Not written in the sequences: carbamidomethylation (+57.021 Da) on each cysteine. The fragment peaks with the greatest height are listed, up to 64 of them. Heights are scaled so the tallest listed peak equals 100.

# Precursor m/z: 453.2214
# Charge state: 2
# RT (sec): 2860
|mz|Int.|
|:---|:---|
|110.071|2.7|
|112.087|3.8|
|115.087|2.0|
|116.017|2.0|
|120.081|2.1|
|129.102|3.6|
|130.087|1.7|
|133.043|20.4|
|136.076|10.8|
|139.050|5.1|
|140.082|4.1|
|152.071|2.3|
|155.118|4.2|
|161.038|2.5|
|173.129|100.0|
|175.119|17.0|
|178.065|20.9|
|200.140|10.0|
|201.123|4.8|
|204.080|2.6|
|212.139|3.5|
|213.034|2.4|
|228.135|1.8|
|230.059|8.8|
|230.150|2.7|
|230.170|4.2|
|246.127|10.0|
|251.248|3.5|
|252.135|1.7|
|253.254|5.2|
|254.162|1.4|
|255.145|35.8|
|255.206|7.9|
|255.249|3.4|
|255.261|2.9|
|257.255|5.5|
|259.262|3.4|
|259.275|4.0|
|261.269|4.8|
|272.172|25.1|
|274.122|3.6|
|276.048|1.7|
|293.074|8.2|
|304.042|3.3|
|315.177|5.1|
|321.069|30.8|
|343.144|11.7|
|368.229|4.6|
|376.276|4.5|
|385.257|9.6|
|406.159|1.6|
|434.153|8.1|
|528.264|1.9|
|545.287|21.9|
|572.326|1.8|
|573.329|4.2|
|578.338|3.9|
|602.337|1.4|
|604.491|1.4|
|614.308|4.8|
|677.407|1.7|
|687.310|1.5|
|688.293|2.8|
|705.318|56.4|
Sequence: TVCCLPR
Probability: 95%
Theoretical neutral mass: 904.4259 Da
Error: +2.6 ppm
Backbone bonds with an ion: 5 of 6
Protein match: Regulator of chromosome condensation (MGAL_10B016071, A0A8B6D7C8)
Position in protein: 685-691
Precursor neutral mass: 904.428 Da
Peak identities:
imm R-17	112.09
imm C(cam)	133.04
a(2)	173.13
y(1)	175.12
b(2)	201.12
int. CL-28	246.13
y(2)-18	254.16
y(2)-17	255.15
y(2)	272.17
int. CL	274.12
int. CC-28	293.07
int. CC	321.07
b(3)-18	343.14
y(3)-17	368.23
y(3)	385.26
int. CCL	434.15
y(4)-17	528.26
y(4)	545.29
y(5)-17	688.29
y(5)	705.32

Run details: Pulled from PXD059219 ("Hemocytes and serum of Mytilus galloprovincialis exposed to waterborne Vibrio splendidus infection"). Species of origin: Mytilus galloprovincialis. Mediterranean mussels were challenged with waterborne Vibrio splendidus for 24 hours and hemolymph proteomes were compared with unchallenged controls. Hemocytes and serum were analysed separately, each as a TMT 10-plex of 5 control and 5 infected pools, fractionated into 8 high-pH fractions. The sample: run type: fraction series; material: hemocytes; tmt mix: 5 control and 5 Vibrio splendidus infected pools; fraction: high pH fraction 2. Digest: trypsin. Instrument | LTQ Orbitrap Elite.